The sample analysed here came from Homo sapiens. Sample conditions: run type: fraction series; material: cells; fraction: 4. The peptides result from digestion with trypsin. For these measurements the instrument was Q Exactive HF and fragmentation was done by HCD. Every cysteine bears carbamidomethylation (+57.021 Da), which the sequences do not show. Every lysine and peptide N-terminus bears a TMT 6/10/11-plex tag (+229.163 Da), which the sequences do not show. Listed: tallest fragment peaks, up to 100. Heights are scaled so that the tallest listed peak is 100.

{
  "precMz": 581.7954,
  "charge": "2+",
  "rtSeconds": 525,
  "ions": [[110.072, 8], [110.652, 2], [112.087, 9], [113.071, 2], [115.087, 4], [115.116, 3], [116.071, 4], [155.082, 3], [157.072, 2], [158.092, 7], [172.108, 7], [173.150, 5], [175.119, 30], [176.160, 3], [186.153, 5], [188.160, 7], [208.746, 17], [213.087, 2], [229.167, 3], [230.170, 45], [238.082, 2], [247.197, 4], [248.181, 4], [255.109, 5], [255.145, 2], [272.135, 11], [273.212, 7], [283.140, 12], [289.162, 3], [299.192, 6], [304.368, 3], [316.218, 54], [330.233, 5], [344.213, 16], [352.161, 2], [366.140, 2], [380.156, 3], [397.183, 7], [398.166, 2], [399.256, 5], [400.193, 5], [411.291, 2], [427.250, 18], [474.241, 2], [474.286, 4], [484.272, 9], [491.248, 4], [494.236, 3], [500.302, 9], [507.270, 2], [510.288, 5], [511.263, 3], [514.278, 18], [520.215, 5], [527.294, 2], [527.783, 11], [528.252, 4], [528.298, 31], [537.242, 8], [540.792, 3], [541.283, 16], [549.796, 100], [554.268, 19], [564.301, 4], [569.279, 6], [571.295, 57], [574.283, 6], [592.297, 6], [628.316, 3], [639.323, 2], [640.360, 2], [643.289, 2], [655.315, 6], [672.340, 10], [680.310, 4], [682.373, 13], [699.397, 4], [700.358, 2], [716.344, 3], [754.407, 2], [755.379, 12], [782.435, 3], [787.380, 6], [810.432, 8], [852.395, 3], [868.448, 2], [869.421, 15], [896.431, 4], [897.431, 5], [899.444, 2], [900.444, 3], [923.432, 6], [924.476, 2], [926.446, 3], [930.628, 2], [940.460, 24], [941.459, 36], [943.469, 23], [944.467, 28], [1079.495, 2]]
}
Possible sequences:
#1 NM(ox)TPGQNR [firm]
Chemical formula: C43[13C]4H80N15[15N]O16S
Theoretical neutral mass: 1161.5763 Da
Backbone bonds with an ion: 6 of 7
From protein: Nuclear pore complex protein Nup153 (NUP153, P49790)
Position in protein: 411-418
Neutral mass: 1161.576 Da
Residues the ladder does not order: G5-Q6
Peak assignments: 549.796 (p-64(2+)) | 571.295 (y5) | 316.218 (a1) | 230.170 (intact tag) | 528.298 (b3-64) | 175.119 (y1) | 554.268 (y5-17) | 427.250 (b2-64) | 344.213 (b1) | 682.373 (b5-64) | 283.140 (int. PGQ) | 755.379 (y7-64) | 272.135 (y2-17) | 672.340 (y6) | 112.087 (imm. R-17) | 810.432 (b6-64) | 158.092 (y1-17) | 397.183 (int. PGQN) | 655.315 (y6-17) | 592.297 (b3) | 574.283 (b3-18) | 400.193 (y3-17) | 491.248 (b2) | 564.301 (a3) | 289.162 (y2) | 924.476 (b7-64) | 474.241 (y4)